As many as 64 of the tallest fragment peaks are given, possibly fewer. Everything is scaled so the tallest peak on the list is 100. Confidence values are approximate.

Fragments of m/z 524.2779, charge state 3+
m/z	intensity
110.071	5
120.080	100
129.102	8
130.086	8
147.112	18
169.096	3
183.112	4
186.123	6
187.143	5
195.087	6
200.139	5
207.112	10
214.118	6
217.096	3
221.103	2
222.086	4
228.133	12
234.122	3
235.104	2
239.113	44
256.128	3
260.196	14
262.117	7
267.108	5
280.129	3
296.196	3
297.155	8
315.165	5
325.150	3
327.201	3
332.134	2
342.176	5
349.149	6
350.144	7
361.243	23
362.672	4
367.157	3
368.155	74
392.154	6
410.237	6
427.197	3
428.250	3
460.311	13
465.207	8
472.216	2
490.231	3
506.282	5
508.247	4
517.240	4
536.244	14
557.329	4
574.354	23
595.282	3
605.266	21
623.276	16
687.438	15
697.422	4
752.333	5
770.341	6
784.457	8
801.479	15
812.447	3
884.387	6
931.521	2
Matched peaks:
  110.071 Imm-H
  120.080 Imm-F
  129.102 y1-H2O
  130.086 y1-NH3
  147.112 y1
  169.096 internal-PA
  186.123 internal-NV-CO
  200.139 internal-NL-CO
  207.112 internal-SF-CO
  214.118 internal-NV
  217.096 internal-SF-H2O
  221.103 b2-H2O
  228.133 internal-NL
  234.122 internal-FN-CO
  235.104 internal-SF
  239.113 b2
  256.128 internal-PAS
  260.196 y2
  262.117 internal-FN
  267.108 internal-HE
  297.155 internal-NVT-H2O
  315.165 internal-NVT
  327.201 internal-LNV
  342.176 internal-NLN
  349.149 internal-SFN
  350.144 b3-H2O
  361.243 y3
  368.155 b3
  428.250 internal-LNVT
  460.311 y4
  465.207 b4
  490.231 b9-H2O^2+
  508.247 a5
  517.240 internal-PASFN
  536.244 b5
  557.329 y5-NH3
  574.354 y5
  595.282 a6
  605.266 b6-H2O
  623.276 b6
  687.438 y6
  752.333 b7-H2O
  770.341 b7
  784.457 y7-NH3
  801.479 y7
  884.387 b8
  931.521 y8-NH3
Top hit: THEPASFNLNVTLK
Conf.: very high
Alternatives: none found
Precursor mass error: -2.1 ppm

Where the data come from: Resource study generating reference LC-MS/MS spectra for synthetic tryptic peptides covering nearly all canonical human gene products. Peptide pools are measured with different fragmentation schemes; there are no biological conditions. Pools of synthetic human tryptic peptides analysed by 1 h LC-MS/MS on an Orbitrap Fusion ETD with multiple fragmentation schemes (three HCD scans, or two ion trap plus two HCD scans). Sample conditions: run type: standard. Spectra were acquired by HCD fragmentation. The peptides are synthetic standards.